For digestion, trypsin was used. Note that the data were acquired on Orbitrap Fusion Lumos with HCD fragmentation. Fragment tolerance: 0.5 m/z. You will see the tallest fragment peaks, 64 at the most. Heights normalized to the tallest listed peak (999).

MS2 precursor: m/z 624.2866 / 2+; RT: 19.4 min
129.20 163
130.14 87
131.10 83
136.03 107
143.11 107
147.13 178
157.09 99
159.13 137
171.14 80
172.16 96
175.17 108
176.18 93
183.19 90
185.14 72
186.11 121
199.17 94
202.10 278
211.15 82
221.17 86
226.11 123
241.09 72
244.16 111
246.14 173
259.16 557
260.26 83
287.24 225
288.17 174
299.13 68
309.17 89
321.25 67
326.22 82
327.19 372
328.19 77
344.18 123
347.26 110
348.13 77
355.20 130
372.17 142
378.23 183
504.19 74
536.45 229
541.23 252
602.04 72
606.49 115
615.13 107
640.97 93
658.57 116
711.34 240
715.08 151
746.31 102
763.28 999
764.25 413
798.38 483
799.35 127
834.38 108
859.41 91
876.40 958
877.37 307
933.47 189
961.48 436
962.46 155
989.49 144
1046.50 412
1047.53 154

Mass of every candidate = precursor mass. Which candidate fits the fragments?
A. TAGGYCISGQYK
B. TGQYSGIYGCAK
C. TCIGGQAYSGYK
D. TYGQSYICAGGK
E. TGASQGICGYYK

B
Matched b and y ions per candidate: 5 for A, 10 for B, 2 for C, 3 for D and 4 for E.

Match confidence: 90%
Interpreted peaks: 147.13 is y1+ | 321.25 is y3+ | 378.23 is y4+ | 541.23 is y5+ | 711.34 is y7+ | 798.38 is y8+ | 961.48 is y9+ | 159.13 is b2+ | 287.24 is b3+ | 129.20 is y1-H2O+ | 259.16 is a3+ | 136.03 is imm. Y | 799.35 is y8+ 13C | 962.46 is y9+ 13C